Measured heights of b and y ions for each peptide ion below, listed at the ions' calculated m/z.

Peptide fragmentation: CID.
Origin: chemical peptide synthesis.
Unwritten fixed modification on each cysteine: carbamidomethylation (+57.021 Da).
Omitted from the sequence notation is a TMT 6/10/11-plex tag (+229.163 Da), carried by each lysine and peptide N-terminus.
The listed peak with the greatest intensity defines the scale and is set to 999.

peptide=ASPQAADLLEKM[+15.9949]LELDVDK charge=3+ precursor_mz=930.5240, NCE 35
376.276 856 y1
388.239 143 b2
590.371 571 y3
705.398 285 y4
782.955 143 y9^2
791.964 285 b11^2
818.482 285 y5
865.482 285 b12^2
870.452 714 b7
904.018 571 y11^2
947.525 143 y6
960.560 285 y12^2
986.545 428 b14^2
1060.609 285 y7
1100.600 714 b16^2
1201.666 285 y17^2
1207.644 999 y8
1225.663 143 b10
1245.182 143 y18^2

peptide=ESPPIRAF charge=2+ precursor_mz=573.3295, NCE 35
166.086 20 y1
237.123 30 y2
253.658 20 y4^2
350.711 30 y6^2
359.213 330 b1
393.224 50 y3
446.245 579 b2
455.271 999 b6^2
490.790 350 b7^2
506.309 20 y4
543.298 90 b3
603.361 50 y5
640.350 20 b4
700.414 460 y6
753.434 290 b5
787.446 509 y7

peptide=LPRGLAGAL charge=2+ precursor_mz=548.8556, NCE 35
203.139 40 y2
260.160 20 y3
327.218 40 b4^2
331.198 20 y4
343.254 480 b1
383.760 90 b5^2
419.279 90 b6^2
440.307 220 b2
447.790 250 b7^2
483.308 509 b8^2
501.303 10 y6
596.408 90 b3
657.404 10 y7
754.457 999 y8
766.514 20 b5
837.551 50 b6
894.572 60 b7
965.609 60 b8

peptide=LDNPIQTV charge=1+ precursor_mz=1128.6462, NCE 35
458.281 80 b2
557.329 30 y5
572.324 999 b3
669.377 70 b4
782.461 260 b5
910.520 390 b6
1011.567 240 b7

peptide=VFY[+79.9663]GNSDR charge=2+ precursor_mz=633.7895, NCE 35
290.146 60 y2
329.239 360 b1
377.178 180 y3
469.674 10 y7^2
476.307 170 b2
491.221 40 y4
548.242 80 y5
719.337 230 b3
776.358 80 b4
791.272 100 y6
890.401 350 b5
938.340 579 y7
977.433 70 b6
1092.460 999 b7

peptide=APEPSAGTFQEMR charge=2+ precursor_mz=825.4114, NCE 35
301.207 360 b1
306.159 110 y2
398.260 20 b2
435.202 20 y3
527.303 380 b3
562.264 80 y10^2
563.261 20 y4
675.311 40 y12^2
710.329 40 y5
711.387 50 b5
782.425 70 b6
811.377 30 y6
839.446 20 b7
868.398 70 y7
939.435 70 y8
940.494 80 b8
1026.467 40 y9
1087.562 50 b9
1123.520 699 y10
1215.621 50 b10
1252.563 20 y11
1344.663 160 b11
1349.615 999 y12
1475.704 50 b12

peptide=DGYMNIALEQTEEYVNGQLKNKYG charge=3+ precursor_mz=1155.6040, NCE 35
345.197 120 b1
402.219 70 b2
534.334 70 y5^2
565.282 250 b3
590.876 90 y6^2
596.361 120 y3
654.906 40 y7^2
683.416 310 y8^2
696.322 260 b4
710.403 420 y4
740.438 380 y9^2
789.972 200 y10^2
810.365 959 b5
871.504 310 y11^2
923.449 819 b6
936.025 350 y12^2
994.487 939 b7
1000.546 150 y13^2
1067.661 460 y5
1107.571 919 b8
1115.099 430 y15^2
1179.621 220 y16^2
1180.745 340 y6
1236.613 999 b9
1271.681 609 y18^2
1308.804 110 y7
1328.223 190 y19^2
1364.672 360 b10
1365.825 609 y8
1378.204 380 b20^2
1385.245 100 y20^2
1435.226 180 b21^2
1450.765 200 y21^2
1465.719 110 b11
1479.868 689 y9
1532.297 20 y22^2
1560.807 380 y23^2
1578.937 260 y10
1594.762 140 b12
1695.386 30 b23^2
1723.805 200 b13
1742.000 160 y11
1871.043 70 y12
1886.868 70 b14
1985.936 100 b15
2000.085 30 y13

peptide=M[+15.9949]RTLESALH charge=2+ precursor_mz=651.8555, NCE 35
269.161 100 y2
335.182 40 y6^2
340.198 260 y3
482.260 80 b6^2
517.779 60 b7^2
574.321 40 b8^2
634.354 440 b3
963.513 150 b6
1034.550 350 b7
1147.634 999 b8

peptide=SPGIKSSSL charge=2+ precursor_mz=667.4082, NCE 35
317.202 380 b1
471.276 280 b3
509.311 330 y8^2
514.829 160 b6^2
558.345 190 b7^2
584.361 80 b4
601.861 250 b8^2
750.456 170 y5
863.540 50 y6
920.561 60 y7
941.618 10 b5
1017.614 999 y8